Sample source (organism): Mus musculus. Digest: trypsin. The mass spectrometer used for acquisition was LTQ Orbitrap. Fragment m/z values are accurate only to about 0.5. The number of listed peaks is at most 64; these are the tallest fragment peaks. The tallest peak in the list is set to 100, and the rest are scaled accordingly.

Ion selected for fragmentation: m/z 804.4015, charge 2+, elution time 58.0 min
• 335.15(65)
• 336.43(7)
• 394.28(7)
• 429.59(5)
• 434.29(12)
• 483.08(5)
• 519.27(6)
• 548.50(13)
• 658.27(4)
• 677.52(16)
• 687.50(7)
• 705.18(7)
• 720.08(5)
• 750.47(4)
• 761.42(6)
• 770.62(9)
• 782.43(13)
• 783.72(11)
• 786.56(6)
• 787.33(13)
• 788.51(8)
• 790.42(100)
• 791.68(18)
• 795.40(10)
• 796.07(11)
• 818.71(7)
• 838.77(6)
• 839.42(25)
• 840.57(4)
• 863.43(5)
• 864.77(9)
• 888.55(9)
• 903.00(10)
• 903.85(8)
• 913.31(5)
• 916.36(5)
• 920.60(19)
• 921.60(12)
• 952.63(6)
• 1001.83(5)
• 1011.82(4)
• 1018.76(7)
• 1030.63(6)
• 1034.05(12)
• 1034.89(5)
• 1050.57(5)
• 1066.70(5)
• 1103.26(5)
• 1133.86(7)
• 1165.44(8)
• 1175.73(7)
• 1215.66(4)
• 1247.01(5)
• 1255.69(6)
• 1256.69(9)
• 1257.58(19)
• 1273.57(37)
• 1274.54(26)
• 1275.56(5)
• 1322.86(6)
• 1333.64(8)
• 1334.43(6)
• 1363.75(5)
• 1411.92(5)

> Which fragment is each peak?
y3 335.15, y4 434.29, y5 548.50, y6 677.52, y7 790.42, y12 1363.75, b6 705.18, b11 1273.57, b11-H2O 1255.69, prec-H2O(2+) 795.40, b11 isotope 1274.54

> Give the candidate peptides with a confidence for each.
LMGC[Carbamidomethyl]QDILENVPGR[Label:13C(6)] [99%]

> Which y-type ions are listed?
y3, y4, y5, y6, y7 and y12.

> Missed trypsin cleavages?
None were missed.

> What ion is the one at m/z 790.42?
m/z 790.42 corresponds to y7, i.e. the last 7 residues (LENVPGR), charge 1+.